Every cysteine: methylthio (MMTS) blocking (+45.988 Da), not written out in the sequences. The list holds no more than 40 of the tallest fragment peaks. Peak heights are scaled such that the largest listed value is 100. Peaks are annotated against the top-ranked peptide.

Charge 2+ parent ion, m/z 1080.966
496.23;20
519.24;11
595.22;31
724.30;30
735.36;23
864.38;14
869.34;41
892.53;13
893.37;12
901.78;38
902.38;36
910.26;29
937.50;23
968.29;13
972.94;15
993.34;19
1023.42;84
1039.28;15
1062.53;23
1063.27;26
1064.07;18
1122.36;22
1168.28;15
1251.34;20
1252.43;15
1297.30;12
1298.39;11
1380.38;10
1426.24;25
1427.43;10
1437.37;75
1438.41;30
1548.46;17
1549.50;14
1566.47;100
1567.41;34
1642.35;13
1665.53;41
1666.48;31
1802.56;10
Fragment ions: y4 519.24, y6 +SE 735.36, y7 +E 864.38, y8 +E 993.34, y9 +E 1122.36, y10 +E 1251.34, y11 +E 1380.38, y12 +G 1437.37, y13 +E 1566.47, y14 +V 1665.53, y15 +H 1802.56, y15²⁺ 901.78, y16²⁺ +A 937.50, y17²⁺ +A 972.94, y18²⁺ +T 1023.42, b5 496.23, b6 +V 595.22, b7 +E 724.30, b9 +GE 910.26, b10 +E 1039.28, b11 +E 1168.28, b12 +E 1297.30, b13 +E 1426.24, b15 +SE 1642.35, y13-H2O 1548.46, y10 iso1 1252.43, b12 iso1 1298.39, b13 iso1 1427.43, y12 iso1 1438.41, y13-H2O iso1 1549.50, y13 iso1 1567.41, y14 iso1 1666.48
Proposed peptide: DTAAHVEGEEEEESEMQLK
Match confidence: 99%
Modifications: none; Chemical formula: C87H137N23O39S; Backbone bonds with an ion: 14 of 18; From protein: Fibronectin type-III domain-containing protein (BEMITA_LOCUS4345, A0A9P0A811); Position in protein: 65-83; Protein's organism: Bemisia tabaci; Measured neutral mass: 2159.917 Da; Residues the ladder does not order: S14-E15, M16-K19

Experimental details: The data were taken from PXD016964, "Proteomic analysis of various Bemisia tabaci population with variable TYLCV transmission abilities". Organism of origin: Bemisia tabaci. Recorded for this sample: material: whole adult insects; medium: cotton seedlings. Proteins were subjected to digestion with trypsin. Mass spectrometer: LTQ Orbitrap Velos. Low-resolution MS/MS; allow 0.5 m/z on fragment masses.